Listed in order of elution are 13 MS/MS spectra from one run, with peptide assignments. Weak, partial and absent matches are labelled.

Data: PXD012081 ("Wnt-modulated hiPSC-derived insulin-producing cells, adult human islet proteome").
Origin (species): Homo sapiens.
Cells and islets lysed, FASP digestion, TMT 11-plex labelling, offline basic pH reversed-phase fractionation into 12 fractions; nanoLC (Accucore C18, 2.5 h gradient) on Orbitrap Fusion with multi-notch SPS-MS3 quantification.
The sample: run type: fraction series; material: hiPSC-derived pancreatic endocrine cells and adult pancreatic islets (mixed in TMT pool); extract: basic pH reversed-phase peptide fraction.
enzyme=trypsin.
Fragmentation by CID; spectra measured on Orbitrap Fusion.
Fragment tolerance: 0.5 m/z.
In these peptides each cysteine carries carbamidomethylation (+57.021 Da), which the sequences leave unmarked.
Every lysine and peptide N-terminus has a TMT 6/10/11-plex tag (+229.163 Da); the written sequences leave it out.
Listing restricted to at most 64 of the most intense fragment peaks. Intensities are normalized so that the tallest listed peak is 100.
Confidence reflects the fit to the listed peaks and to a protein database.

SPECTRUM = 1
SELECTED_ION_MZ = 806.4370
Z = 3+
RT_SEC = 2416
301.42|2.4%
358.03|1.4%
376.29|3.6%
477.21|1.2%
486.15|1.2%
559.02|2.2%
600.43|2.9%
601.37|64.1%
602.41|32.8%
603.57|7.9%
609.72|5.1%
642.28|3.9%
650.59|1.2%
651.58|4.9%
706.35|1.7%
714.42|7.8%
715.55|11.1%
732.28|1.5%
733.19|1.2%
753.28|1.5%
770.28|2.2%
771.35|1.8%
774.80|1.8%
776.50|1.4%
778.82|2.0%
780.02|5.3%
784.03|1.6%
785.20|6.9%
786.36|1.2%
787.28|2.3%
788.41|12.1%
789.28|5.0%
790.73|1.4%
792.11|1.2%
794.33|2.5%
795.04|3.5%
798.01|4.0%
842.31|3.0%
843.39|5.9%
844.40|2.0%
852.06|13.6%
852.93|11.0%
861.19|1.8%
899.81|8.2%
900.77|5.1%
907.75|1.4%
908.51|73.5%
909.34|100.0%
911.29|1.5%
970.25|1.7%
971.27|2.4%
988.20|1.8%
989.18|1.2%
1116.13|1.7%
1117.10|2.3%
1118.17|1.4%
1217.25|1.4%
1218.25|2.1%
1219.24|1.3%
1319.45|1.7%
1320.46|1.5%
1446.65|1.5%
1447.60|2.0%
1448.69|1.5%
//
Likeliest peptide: VM[+15.9949]QQQ[+0.9840]QQTTQQQLPQK, tentative, 55%; VM[+15.9949]QQ[+0.9840]QQQTTQQQLPQK, doubtful, 15%; VM[+15.9949]Q[+0.9840]QQQQTTQQQLPQK, doubtful, 10%; VM[+15.9949]QQQQQ[+0.9840]TTQQQLPQK, doubtful, 5%
Fragment annotation, taking the likeliest candidate: 376.29 -> y1 | 601.37 -> y3 | 842.31 -> y5 | 600.43 -> y8^2 | 778.82 -> y11^2 | 609.72 -> b8^2 | 1447.60 -> b10 | 788.41 -> b11^2 | 852.06 -> b12^2 | 909.34 -> b13^2 | 899.81 -> b13-18^2 | 602.41 -> y3+i | 1448.69 -> b10+i

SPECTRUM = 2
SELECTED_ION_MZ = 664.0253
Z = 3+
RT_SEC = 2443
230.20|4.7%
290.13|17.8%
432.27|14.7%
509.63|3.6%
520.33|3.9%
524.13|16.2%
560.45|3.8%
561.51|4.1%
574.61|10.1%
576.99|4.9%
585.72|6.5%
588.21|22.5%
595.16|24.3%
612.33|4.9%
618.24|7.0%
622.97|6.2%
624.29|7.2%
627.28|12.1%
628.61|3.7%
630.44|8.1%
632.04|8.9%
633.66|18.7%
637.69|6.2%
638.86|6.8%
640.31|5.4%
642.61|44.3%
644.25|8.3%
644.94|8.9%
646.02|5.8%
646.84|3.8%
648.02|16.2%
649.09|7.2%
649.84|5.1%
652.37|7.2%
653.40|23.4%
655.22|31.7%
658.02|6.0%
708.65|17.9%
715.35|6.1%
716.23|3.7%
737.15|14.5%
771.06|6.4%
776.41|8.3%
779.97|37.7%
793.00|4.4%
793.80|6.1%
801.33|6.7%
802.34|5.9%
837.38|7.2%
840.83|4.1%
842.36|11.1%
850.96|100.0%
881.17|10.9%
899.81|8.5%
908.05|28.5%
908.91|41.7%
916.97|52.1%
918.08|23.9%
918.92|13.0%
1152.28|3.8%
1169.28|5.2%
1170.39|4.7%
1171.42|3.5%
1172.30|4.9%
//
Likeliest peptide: SN[+0.9840]EKEQLQGLNDR, confident, 98%
Fragment annotation: 290.13 -> y2 | 715.35 -> y10^2 | 779.97 -> y11^2 | 837.38 -> y12^2 | 432.27 -> b2 | 588.21 -> b6^2 | 644.94 -> b7^2 | 850.96 -> b11^2 | 908.91 -> b12^2 | 842.36 -> b11-18^2 or b11-17^2

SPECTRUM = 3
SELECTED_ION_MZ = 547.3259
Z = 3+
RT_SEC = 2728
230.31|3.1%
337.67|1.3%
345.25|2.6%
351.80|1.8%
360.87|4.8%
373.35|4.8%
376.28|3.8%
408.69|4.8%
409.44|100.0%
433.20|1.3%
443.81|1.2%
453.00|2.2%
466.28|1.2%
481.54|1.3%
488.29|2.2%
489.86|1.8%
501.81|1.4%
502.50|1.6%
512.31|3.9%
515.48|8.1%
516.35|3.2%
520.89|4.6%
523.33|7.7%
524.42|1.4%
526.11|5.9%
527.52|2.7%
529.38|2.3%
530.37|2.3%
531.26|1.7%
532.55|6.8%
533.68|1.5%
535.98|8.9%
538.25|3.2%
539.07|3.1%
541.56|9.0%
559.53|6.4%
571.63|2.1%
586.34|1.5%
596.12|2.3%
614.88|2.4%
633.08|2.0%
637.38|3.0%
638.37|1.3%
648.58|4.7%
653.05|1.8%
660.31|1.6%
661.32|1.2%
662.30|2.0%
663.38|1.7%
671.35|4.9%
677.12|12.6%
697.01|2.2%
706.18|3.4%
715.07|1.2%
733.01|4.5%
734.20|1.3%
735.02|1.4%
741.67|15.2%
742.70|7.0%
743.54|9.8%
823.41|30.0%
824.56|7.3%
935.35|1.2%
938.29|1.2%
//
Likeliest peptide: DKN[+0.9840]SVNFK, leaning, 65%; DKNSVN[+0.9840]FK, doubtful, 30%
Fragment annotation, taking the likeliest candidate: 376.28 -> y1 | 523.33 -> y2 | 637.38 -> y3 | 823.41 -> y5 | 648.58 -> y7^2 | 345.25 -> b1 | 409.44 -> b3^2 | 559.53 -> b6^2 | 633.08 -> b7^2 | 541.56 -> p-18^3 | 524.42 -> y2+i | 638.37 -> y3+i | 824.56 -> y5+i

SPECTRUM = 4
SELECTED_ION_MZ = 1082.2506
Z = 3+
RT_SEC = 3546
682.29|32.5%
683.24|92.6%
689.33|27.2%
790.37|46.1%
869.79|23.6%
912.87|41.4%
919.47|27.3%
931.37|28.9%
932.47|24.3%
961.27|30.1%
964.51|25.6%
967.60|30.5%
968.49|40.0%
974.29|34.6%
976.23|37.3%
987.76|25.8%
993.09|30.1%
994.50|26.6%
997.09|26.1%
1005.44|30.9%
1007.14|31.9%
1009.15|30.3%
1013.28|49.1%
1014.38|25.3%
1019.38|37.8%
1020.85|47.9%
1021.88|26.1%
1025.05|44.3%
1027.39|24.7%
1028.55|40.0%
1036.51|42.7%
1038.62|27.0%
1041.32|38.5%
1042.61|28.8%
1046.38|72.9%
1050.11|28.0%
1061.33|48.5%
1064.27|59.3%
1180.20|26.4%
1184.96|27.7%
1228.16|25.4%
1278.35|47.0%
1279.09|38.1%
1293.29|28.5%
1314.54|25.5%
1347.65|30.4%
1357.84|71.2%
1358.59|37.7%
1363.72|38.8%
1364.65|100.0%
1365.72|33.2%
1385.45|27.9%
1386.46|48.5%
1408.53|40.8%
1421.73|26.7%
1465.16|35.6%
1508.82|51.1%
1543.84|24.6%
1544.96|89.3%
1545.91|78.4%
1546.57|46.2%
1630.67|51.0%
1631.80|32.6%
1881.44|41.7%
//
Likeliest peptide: SLTSATSTSN[+0.9840]IQSSASQPPRPQQGQVK, doubtful, 20%; SLTSATSTSNIQSSASQPPRPQQGQVK with an M+1 precursor, doubtful, 20%; SLTSATSTSNIQSSASQPPRPQQ[+0.9840]GQVK, doubtful, 10%; SLTSATSTSNIQSSASQPPRPQ[+0.9840]QGQVK, doubtful, 10%; other, tentative, 40%
Fragment annotation, taking the likeliest candidate: 1013.28 -> y7 | 1363.72 -> y10 | 912.87 -> y15^2 | 1184.96 -> y20^2 | 1228.16 -> y21^2 | 1279.09 -> y22^2 | 1314.54 -> y23^2 | 1357.84 -> y24^2 | 1408.53 -> y25^2 | 1465.16 -> y26^2 | 689.33 -> b5 | 790.37 -> b6 | 1421.73 -> b12 | 1508.82 -> b13 | 1038.62 -> b19^2 | 1293.29 -> b23^2 | 1385.45 -> b25^2 | 1014.38 -> y7+i

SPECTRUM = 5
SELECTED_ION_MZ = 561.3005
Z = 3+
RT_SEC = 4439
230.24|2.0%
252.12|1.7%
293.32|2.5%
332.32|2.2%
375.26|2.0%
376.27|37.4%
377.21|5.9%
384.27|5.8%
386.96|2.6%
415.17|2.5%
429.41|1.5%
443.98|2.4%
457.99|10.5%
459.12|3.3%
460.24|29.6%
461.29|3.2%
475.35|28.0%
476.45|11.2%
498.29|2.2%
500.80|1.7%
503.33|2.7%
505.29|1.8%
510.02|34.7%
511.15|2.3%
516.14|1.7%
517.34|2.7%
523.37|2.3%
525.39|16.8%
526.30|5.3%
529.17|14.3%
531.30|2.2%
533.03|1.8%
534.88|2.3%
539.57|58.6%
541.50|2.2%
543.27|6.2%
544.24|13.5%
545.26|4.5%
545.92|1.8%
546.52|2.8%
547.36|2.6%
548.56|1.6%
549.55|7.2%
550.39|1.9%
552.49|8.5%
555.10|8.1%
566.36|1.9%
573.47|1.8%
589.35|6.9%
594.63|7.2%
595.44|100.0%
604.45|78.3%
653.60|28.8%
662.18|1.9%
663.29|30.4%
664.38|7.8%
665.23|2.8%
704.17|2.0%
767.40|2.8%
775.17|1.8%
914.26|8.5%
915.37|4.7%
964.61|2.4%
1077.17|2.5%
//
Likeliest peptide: CICPPGYEVK with an M+1 precursor, confident, 99%
Fragment annotation: 376.27 -> y1 | 475.35 -> y2 | 604.45 -> y3 | 767.40 -> y4 | 384.27 -> y4^2 | 510.02 -> y7^2 | 503.33 -> b2 | 663.29 -> b3 | 457.99 -> b6^2 | 539.57 -> b7^2 | 653.60 -> b9^2 | 555.10 -> p-18^3 | 377.21 -> y1+i | 476.45 -> y2+i | 664.38 -> b3+i

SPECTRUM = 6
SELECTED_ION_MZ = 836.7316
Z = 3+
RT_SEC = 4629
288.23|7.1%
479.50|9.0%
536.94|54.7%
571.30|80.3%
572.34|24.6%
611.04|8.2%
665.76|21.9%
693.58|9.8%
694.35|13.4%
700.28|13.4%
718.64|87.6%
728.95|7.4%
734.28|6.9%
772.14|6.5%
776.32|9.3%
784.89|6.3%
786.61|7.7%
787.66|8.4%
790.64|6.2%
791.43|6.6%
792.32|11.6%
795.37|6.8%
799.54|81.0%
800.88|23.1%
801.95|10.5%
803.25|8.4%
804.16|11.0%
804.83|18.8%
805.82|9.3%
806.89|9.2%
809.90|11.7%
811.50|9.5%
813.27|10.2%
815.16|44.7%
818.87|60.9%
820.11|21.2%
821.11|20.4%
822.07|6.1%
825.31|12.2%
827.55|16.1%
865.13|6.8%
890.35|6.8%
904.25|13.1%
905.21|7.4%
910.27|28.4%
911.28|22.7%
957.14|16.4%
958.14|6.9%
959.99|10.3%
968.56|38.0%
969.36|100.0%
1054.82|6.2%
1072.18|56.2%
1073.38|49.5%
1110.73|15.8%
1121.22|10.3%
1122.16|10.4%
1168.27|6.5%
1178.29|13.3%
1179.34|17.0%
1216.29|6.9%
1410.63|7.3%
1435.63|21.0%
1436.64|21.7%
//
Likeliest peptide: LSCTEHDPCGPN[+0.9840]PLEPGEIR, doubtful, 35%; LSCTEHDPCGPNPLEPGEIR with an M+1 precursor, doubtful, 5%; other, tentative, 60%
Fragment annotation, taking the likeliest candidate: 288.23 -> y2 | 571.30 -> y5 | 700.28 -> y6 | 813.27 -> y7 | 910.27 -> y8 | 1122.16 -> y10 | 1179.34 -> y11 | 1436.64 -> y13 | 718.64 -> y13^2 | 776.32 -> y14^2 | 959.99 -> y17^2 | 957.14 -> b6 | 1072.18 -> b7 | 536.94 -> b7^2 | 799.54 -> b12^2 | 969.36 -> b15^2 | 1110.73 -> b18^2 | 795.37 -> y7-18 | 790.64 -> b12-18^2 | 693.58 -> b10^2 or y18^3 | 572.34 -> y5+i | 958.14 -> b6+i

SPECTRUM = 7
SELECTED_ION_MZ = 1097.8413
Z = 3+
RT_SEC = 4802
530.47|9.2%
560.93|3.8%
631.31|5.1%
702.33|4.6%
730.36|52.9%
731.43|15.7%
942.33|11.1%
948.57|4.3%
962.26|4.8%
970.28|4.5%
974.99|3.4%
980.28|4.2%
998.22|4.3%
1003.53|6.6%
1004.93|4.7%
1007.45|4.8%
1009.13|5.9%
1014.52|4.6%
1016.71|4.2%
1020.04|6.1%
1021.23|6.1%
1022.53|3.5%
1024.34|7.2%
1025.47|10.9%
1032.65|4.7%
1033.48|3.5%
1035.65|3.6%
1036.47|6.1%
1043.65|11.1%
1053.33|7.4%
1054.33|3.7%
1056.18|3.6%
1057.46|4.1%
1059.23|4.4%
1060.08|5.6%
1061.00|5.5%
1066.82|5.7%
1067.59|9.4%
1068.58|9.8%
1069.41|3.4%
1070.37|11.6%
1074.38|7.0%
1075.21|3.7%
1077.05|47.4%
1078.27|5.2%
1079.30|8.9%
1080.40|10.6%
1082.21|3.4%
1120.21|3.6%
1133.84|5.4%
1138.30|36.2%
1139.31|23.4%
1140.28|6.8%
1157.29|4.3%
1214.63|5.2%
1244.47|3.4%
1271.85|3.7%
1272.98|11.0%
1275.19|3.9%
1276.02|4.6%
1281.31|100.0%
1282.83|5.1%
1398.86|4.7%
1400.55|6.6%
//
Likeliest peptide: ANDTVPPTIPYNQSYDQNTGGSYNSSDR with an M+1 precursor, fairly confident, 90%
Fragment annotation: 942.33 -> y9 | 1400.55 -> y13 | 1077.05 -> y19^2 | 1281.31 -> y23^2 | 631.31 -> b4 | 730.36 -> b5 | 1025.47 -> b8 | 1398.86 -> b11 | 1003.53 -> b16^2 | 1067.59 -> b17^2 | 731.43 -> b5+i

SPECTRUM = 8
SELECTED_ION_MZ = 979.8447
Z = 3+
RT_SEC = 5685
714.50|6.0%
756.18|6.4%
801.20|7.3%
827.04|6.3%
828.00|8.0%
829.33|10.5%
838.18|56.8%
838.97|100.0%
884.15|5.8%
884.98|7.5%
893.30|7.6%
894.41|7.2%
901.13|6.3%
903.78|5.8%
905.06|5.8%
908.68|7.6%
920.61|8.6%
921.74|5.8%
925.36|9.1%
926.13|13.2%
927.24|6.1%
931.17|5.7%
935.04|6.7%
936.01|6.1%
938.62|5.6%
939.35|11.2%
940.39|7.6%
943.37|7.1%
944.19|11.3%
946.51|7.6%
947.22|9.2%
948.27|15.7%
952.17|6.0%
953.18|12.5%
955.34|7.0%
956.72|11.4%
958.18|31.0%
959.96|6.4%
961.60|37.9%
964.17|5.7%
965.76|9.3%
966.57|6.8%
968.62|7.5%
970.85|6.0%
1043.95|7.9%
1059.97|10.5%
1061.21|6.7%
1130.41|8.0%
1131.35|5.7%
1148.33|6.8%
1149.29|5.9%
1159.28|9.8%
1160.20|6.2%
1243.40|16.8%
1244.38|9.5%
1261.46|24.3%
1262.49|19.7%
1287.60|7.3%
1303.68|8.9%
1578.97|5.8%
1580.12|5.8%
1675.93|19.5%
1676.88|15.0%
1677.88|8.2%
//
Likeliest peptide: TPQTVAGYTIPPGHQVCVSPTVNQR with an M+1 precursor, doubtful, 30%; other, leaning, 70%
Fragment annotation: 801.20 -> y7 | 1159.28 -> y10 | 1287.60 -> y11 | 838.18 -> y15^2 | 1303.68 -> y24^2 | 756.18 -> b5 | 1148.33 -> b9 | 1261.46 -> b10 | 939.35 -> b16^2 | 829.33 -> y15-18^2 | 1130.41 -> b9-18 | 1243.40 -> b10-18 | 1131.35 -> b9-18+i | 1149.29 -> b9+i | 1160.20 -> y10+i | 1244.38 -> b10-18+i | 1262.49 -> b10+i

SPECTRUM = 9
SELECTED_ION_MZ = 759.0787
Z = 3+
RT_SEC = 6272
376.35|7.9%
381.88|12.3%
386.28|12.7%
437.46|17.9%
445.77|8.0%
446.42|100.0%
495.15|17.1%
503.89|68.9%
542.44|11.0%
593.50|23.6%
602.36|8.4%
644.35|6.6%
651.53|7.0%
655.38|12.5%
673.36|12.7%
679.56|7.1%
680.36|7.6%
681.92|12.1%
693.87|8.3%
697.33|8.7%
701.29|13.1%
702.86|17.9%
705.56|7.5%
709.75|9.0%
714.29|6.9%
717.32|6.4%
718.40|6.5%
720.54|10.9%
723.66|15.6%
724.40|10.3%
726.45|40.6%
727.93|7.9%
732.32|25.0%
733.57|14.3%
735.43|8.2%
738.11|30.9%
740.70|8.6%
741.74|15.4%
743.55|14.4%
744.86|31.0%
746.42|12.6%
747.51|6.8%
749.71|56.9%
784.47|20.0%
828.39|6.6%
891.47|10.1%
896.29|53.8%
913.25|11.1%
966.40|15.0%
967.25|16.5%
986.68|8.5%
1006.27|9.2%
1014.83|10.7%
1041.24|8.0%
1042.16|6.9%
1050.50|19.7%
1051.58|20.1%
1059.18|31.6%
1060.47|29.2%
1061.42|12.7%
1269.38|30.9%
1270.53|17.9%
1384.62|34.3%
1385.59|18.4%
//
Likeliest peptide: IAQLEEQLDN[+0.9840]ETKER, confident, 98%
Fragment annotation: 381.88 -> y4^2 | 891.47 -> y5 | 446.42 -> y5^2 | 1006.27 -> y6 | 503.89 -> y6^2 | 681.92 -> y9^2 | 746.42 -> y10^2 | 967.25 -> y14^2 | 542.44 -> b3 | 655.38 -> b4 | 784.47 -> b5 | 1269.38 -> b9 | 1384.62 -> b10 | 986.68 -> b13^2 | 644.35 -> y3-17 | 386.28 -> a2 | 1270.53 -> b9+i | 1385.59 -> b10+i

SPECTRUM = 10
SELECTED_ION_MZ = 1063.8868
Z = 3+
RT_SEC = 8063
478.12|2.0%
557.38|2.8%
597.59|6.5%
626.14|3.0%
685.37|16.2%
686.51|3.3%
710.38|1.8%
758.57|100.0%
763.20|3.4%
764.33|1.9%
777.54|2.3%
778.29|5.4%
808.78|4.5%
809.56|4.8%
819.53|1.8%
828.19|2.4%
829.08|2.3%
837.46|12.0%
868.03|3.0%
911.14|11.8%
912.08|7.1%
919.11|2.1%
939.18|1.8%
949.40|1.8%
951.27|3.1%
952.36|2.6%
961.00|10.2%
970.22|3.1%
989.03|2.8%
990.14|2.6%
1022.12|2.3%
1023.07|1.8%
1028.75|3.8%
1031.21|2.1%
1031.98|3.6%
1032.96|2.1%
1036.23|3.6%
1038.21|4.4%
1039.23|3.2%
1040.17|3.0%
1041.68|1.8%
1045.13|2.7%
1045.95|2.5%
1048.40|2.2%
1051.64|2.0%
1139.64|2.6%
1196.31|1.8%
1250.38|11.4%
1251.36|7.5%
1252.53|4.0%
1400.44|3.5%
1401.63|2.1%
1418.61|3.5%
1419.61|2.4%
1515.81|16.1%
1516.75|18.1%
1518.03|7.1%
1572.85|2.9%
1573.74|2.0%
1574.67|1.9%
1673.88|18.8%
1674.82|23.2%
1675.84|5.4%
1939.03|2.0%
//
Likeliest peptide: GQAAQPEPSTGFTATPPAPDSPQEPLVLR with an M+1 precursor, fairly confident, 90%
Fragment annotation: 951.27 -> y8 | 1250.38 -> y11 | 1418.61 -> y13 | 1515.81 -> y14 | 758.57 -> y14^2 | 808.78 -> y15^2 | 1139.64 -> y22^2 | 557.38 -> b4 | 685.37 -> b5 | 911.14 -> b7 | 1400.44 -> b12 | 1673.88 -> b15 | 837.46 -> b15^2 | 961.00 -> b18-18^2 | 686.51 -> b5+i | 912.08 -> b7+i | 1251.36 -> y11+i | 1401.63 -> b12+i | 1419.61 -> y13+i | 1516.75 -> y14+i | 1674.82 -> b15+i

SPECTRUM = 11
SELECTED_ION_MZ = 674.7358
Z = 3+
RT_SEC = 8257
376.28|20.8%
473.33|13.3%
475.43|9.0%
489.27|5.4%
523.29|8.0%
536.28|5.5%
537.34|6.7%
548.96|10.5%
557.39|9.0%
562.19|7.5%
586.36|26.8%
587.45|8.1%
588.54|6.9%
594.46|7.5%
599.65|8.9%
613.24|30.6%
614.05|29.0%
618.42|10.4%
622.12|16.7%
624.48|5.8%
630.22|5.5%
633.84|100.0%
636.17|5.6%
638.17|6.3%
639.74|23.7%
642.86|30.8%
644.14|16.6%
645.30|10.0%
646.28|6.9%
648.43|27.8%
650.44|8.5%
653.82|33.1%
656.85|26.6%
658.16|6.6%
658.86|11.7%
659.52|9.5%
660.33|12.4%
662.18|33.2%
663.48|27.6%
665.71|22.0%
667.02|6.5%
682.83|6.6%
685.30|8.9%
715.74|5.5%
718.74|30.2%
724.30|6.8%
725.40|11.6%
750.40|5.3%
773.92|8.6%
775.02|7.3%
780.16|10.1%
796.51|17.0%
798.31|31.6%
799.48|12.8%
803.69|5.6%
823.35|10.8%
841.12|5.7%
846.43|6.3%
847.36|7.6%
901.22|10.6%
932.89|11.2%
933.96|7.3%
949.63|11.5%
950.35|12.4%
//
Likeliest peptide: KACMFEPLPIK with an M+1 precursor, confident, 99%
Fragment annotation: 376.28 -> y1 | 489.27 -> y2 | 586.36 -> y3 | 796.51 -> y5 | 949.63 -> b4 | 475.43 -> b4^2 | 548.96 -> b5^2 | 613.24 -> b6^2 | 662.18 -> b7^2 | 718.74 -> b8^2 | 823.35 -> b10^2

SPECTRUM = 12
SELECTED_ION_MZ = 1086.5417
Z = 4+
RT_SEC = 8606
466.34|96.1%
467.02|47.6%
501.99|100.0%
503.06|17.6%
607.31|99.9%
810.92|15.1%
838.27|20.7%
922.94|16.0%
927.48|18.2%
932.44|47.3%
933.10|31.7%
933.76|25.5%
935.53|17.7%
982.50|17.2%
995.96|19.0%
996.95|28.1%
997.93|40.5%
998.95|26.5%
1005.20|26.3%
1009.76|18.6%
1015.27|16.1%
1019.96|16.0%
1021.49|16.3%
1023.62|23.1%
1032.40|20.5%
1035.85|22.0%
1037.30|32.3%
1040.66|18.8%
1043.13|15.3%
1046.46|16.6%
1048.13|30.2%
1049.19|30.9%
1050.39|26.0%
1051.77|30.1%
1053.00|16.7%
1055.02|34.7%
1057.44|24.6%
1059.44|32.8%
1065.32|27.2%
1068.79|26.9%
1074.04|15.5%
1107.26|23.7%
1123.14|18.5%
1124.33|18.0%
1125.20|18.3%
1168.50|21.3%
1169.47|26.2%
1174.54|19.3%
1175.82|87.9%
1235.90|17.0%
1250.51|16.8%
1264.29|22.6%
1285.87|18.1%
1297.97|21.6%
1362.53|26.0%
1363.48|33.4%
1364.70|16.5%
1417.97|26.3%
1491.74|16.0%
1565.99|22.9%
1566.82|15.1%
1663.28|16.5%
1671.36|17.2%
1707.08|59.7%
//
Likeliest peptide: YMAENPTAGVVQEEEEDNLEYDSDGNPIAPTKK with an M+2 precursor, tentative, 60%; YMAEN[+0.9840]PTAGVVQEEEEDNLEYDSDGNPIAPTKK with an M+1 precursor, doubtful, 5%; YMAENPTAGVVQ[+0.9840]EEEEDNLEYDSDGNPIAPTKK with an M+1 precursor, doubtful, 5%; other, doubtful, 30%
Fragment annotation, taking the likeliest candidate: 466.34 -> y4^2 | 501.99 -> y5^2 | 932.44 -> y13^2 | 838.27 -> b5 | 935.53 -> b6 | 1362.53 -> b11

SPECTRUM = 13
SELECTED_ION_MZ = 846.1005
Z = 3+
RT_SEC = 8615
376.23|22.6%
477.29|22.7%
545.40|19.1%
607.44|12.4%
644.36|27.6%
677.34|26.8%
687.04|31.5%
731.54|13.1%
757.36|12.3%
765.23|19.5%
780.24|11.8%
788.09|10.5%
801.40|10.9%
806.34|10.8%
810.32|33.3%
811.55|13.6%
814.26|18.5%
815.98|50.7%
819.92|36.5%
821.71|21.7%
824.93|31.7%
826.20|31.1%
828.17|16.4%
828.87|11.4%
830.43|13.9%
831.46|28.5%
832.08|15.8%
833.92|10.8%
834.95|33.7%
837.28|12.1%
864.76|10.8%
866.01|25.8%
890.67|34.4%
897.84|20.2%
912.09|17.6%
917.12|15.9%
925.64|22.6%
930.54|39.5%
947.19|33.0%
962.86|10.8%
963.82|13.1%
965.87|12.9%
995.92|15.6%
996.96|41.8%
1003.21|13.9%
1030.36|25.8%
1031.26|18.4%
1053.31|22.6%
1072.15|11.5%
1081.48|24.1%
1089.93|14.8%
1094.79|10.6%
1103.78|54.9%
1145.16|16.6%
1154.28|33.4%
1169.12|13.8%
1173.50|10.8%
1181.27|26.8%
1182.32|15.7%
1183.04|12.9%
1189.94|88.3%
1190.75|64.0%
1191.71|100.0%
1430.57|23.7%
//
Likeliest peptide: TTIVICCSPSVFNEAETK + a sodium ion in place of a proton (+21.982 Da) (site open), fairly confident, 90%
Fragment annotation: 376.23 -> y1 | 477.29 -> y2 | 677.34 -> y4 | 828.17 -> y5 | 687.04 -> y10^2 | 810.32 -> y12^2 | 890.67 -> y13^2 | 947.19 -> y14^2 | 996.96 -> y15^2 | 1053.31 -> y16^2 | 1103.78 -> y17^2 | 644.36 -> b4 | 757.36 -> b5 | 930.54 -> b14^2 | 965.87 -> b15^2 | 1030.36 -> b16^2 | 1081.48 -> b17^2 | 1072.15 -> b17-18^2 | 545.40 -> b3 or y7^2